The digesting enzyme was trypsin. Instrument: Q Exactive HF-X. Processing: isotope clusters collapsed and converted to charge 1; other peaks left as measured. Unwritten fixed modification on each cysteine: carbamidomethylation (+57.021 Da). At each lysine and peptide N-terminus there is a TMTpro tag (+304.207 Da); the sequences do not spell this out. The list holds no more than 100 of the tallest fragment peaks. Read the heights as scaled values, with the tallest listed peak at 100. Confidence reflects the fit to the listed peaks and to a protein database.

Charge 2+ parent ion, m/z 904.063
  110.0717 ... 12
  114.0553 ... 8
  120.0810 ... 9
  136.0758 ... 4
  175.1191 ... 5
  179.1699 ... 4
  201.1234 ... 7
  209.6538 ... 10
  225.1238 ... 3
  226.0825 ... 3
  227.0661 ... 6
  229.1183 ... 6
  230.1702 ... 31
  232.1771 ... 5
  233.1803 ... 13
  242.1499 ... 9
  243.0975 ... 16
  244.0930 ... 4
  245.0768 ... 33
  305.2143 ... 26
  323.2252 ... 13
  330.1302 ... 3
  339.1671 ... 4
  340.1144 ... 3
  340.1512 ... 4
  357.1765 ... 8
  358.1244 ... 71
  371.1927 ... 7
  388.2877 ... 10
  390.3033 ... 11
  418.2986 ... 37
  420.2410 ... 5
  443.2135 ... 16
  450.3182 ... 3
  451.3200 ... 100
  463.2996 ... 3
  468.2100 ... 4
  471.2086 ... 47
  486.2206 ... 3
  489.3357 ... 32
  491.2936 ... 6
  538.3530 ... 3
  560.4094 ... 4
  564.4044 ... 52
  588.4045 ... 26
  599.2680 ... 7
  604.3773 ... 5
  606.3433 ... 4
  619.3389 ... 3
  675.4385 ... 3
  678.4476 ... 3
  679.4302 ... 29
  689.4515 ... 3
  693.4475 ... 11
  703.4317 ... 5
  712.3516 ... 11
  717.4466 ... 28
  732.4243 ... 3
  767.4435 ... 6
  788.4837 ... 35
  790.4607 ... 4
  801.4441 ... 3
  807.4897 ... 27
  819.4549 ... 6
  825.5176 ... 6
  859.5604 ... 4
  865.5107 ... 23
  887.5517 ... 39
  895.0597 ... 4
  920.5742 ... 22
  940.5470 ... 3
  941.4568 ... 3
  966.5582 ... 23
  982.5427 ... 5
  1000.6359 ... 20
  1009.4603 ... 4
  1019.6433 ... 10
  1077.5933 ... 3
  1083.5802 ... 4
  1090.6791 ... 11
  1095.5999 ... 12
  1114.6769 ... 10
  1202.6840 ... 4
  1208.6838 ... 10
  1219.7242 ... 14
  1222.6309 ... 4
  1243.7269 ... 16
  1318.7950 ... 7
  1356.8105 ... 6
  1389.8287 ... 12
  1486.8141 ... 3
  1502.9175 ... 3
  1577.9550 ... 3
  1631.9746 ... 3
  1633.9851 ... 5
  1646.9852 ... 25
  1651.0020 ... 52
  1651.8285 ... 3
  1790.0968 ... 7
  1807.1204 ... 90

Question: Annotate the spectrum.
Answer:
| m/z | ion |
|---|---|
| 201.1234 | internal VE-CO |
| 226.0825 | internal NE-H2O |
| 229.1183 | internal VE |
| 244.0930 | internal NE |
| 305.2143 | tag ion |
| 339.1671 | internal INE-H2O |
| 357.1765 | internal INE |
| 371.1927 | internal AVEA |
| 390.3033 | a1 |
| 418.2986 | b1 |
| 451.3200 | y1 |
| 489.3357 | b2 |
| 560.4094 | a3 |
| 564.4044 | y2 |
| 588.4045 | b3 |
| 675.4385 | y3-H2O |
| 689.4515 | a4 |
| 693.4475 | y3 |
| 717.4466 | b4 |
| 788.4837 | b5 |
| 790.4607 | y4-NH3 |
| 807.4897 | y4 |
| 859.5604 | a6 |
| 887.5517 | b6 |
| 895.0597 | parent-H2O++ |
| 920.5742 | y5 |
| 1000.6359 | b7 |
| 1019.6433 | y6 |
| 1090.6791 | y7 |
| 1114.6769 | b8 |
| 1219.7242 | y8 |
| 1243.7269 | b9 |
| 1318.7950 | y9 |
| 1356.8105 | b10 |
| 1389.8287 | y10 |
| 1807.1204 | parent |

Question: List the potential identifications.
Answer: {"LAVEAVINELK": "99%"}

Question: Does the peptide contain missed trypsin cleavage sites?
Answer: None present.

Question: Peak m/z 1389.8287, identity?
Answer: The signal at m/z 1389.8287 is annotated y10: the last 10 residues (AVEAVINELK), charge 1+.